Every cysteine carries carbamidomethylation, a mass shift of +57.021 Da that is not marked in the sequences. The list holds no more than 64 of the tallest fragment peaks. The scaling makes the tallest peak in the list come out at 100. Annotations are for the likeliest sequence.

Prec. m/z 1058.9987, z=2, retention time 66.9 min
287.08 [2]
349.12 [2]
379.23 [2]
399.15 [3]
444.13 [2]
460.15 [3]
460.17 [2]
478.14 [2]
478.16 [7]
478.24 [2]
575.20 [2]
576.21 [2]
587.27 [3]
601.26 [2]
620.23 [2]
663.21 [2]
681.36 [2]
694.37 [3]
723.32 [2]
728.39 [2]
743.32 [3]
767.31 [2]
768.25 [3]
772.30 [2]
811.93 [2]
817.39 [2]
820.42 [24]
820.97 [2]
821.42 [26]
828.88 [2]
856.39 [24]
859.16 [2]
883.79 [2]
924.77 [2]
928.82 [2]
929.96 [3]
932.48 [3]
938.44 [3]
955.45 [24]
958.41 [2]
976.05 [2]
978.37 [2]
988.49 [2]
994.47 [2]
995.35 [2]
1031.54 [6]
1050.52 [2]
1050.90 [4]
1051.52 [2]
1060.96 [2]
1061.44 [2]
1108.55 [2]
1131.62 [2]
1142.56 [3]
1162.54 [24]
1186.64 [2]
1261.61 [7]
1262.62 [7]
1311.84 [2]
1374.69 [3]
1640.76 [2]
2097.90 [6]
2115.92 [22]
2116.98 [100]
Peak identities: y11+ (1162.54), y12+ +V (1261.61), y13+ +I (1374.69), y16++ +PPA (820.42), b3+ +CTS (349.12), b4+ +E (478.16), b5+ +P (575.20), b7+ +PA (743.32), b8+ +I (856.39), b9+ +V (955.45), b4-H2O+ (460.15), precursor+ (2116.98), PPAI internal (379.23), PELTC internal (601.26), y12+ M+1 (1262.62)
Best match: CTSEPPAIVPELTCATGEGK [90%]
Modifications: only the fixed ones
Calculated monoisotopic mass: 2115.9817 Da
Mass error: +0.6 ppm
Share of listed intensity explained: 60%
Cleavages seen: 6 of 19
Protein: Plasminogen (plg, A0A8C9ZS97)
Order not fixed by the main ion series: C1-S3, P6-A7, P10-K20

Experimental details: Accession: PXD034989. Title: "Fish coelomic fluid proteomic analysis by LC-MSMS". The digest was prepared with trypsin. Instrument: timsTOF Pro.